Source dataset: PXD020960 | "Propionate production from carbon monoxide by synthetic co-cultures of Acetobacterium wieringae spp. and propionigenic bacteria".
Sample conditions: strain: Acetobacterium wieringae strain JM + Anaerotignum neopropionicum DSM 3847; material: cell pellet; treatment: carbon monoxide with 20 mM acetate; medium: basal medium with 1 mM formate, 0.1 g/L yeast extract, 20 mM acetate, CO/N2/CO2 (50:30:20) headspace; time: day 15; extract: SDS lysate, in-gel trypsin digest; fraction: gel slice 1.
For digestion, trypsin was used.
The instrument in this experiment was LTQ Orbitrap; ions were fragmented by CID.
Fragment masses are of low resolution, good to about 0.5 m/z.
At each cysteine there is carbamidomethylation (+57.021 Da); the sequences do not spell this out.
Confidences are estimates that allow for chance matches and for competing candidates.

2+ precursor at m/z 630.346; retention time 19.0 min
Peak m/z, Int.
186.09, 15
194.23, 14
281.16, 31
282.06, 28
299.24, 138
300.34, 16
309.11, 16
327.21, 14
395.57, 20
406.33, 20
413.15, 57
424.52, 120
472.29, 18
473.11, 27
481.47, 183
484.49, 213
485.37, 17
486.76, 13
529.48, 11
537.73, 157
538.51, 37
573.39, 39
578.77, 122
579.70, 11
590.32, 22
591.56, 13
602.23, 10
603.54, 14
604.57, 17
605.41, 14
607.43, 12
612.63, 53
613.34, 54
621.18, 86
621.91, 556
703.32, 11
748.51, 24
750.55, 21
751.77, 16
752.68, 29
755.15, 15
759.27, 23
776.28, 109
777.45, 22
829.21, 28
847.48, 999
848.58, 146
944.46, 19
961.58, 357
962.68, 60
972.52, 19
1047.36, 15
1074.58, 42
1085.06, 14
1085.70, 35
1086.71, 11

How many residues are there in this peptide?
It has 11 residues.

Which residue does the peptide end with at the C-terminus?
It is arginine (R).

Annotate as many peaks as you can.
484.49	y4
750.55	y6
847.48	y7
424.52	y7++
961.58	y8
481.47	y8++
1074.58	y9
537.73	y9++
573.39	y10++
299.24	b3
413.15	b4
776.28	b7
1085.70	b10
281.16	b3-H2O
759.27	b7-NH3
748.51	a7
485.37	y4 isotope
777.45	b7 isotope
848.58	y7 isotope
962.68	y8 isotope
1086.71	b10 isotope

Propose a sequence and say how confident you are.
NALNPEHPVIR
Est. probability: 99%
Lower-ranked matches: nothing close

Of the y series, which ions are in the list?
y4, y6, y7, y8, y9 and y10.

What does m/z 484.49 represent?
m/z 484.49 is due to y4, that is, the last 4 residues (PVIR), charge 1+.

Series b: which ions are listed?
b3, b4, b7 and b10.